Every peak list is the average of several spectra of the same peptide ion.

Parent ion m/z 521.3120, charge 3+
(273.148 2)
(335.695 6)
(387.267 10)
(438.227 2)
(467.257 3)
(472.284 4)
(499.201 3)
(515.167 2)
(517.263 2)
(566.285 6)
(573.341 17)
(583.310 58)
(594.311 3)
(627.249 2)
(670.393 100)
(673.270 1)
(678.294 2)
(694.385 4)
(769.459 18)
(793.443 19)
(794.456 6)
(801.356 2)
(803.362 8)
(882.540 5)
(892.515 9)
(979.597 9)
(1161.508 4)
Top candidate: KAPSAQPLVPWIVR - 0.99
Mods: none
Elemental formula: C74H120N20O17
Theoretical neutral mass: 1560.9140 Da
Explained intensity: 88%
Cleavages seen: 6 of 13
Peak annotations: 670.39 y5; 583.31 b6; 793.44 b8; 769.46 y6; 573.34 y4; 387.27 y3; 979.60 y8; 892.52 b9; 566.29 b6-NH3; 794.46 b8 iso1; 335.70 y5++; 882.54 y7; 594.31 int. PSAQPL; 438.23 b5-NH3

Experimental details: This sample is of Zea mays origin. These are CID spectra.